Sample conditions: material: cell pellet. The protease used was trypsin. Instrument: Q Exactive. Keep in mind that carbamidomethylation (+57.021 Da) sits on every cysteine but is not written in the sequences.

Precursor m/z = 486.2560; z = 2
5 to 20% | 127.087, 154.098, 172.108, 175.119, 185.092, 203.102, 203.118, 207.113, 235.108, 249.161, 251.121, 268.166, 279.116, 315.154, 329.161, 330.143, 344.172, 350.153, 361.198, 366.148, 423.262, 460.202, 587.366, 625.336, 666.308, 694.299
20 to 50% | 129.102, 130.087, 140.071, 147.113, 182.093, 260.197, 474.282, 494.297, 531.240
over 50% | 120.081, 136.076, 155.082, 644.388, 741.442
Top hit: QAFMAYLK
Conf.: confident
Alternatives: none found
PTMs: none; Elemental formula: C46H70N10O11S; Theoretical neutral mass: 970.4946 Da; Bonds covered: 5 of 7; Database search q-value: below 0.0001; Protein: Phosphonopyruvate decarboxylase (aepY, A0AAE6M8U1); Measured neutral mass: 970.497 Da
Assigned peaks:
120.081: immonium F
129.102: y1-H2O+
130.087: y1-NH3+
136.076: immonium Y
147.113: y1+
172.108: a2+
182.093: b2-H2O+
207.113: int AY-CO
235.108: int AY
251.121: int FM-CO
260.197: y2+
279.116: int FM
329.161: b3-H2O+
330.143: b3-NH3+
350.153: int AFM
366.148: int MAY
423.262: y3+
460.202: b4-H2O+
494.297: y4+
531.240: b5-H2O+
625.336: y5+
694.299: b6-H2O+
Probable second peptide in the scan: ETPGILWR, charge 2, m/z 486.27; its peaks: y1+ 175.119, y2+ 361.198, y3+ 474.282, y4+ 587.366, y5+ 644.388, y6+ 741.442